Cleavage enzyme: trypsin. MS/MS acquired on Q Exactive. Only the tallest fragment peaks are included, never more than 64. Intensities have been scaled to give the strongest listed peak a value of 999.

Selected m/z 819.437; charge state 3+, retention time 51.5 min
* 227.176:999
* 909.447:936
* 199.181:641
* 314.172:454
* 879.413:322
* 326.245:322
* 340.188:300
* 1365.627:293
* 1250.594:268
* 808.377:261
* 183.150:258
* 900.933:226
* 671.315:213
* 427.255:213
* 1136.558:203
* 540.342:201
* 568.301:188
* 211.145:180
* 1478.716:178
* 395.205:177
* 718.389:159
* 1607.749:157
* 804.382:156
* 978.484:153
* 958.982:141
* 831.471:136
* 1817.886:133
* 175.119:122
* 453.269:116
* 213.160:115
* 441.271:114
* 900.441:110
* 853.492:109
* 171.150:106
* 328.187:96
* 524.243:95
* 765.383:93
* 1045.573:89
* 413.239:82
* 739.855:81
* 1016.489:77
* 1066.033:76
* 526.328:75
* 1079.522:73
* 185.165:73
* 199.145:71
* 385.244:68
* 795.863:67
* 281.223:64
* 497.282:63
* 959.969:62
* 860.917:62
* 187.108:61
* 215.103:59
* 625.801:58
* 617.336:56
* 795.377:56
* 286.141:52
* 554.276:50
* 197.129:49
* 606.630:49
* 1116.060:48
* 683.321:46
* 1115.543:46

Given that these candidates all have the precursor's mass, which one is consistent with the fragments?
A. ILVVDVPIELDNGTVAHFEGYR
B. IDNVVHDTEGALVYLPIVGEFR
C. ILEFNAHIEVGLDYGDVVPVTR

ILVVDVPIELDNGTVAHFEGYR (A). The counts of b and y ions that match are 26 for A, 1 for B and 4 for C.

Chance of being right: 0.99
Interpreted peaks:
175.119  y1
395.205  y3
524.243  y4
671.315  y5
808.377  y6
879.413  y7
978.484  y8
1079.522  y9
1136.558  y10
1250.594  y11
625.801  y11++
1365.627  y12
683.321  y12++
1478.716  y13
739.855  y13++
1607.749  y14
804.382  y14++
860.917  y15++
1817.886  y16
909.447  y16++
958.982  y17++
1016.489  y18++
1066.033  y19++
227.176  b2
326.245  b3
540.342  b5
795.377  y14-H2O++
795.863  y14-NH3++
900.441  y16-H2O++
900.933  y16-NH3++
199.181  a2
171.150  internal VV-CO
183.150  internal PI-CO
185.165  internal LV-CO
187.108  internal VD-CO
197.129  internal VP
199.145  internal VV
211.145  internal PI
213.160  internal LV
215.103  internal VD
314.172  internal VVD
340.188  internal PIE
413.239  internal VVDV
427.255  internal LVVD
453.269  internal PIEL
568.301  internal PIELD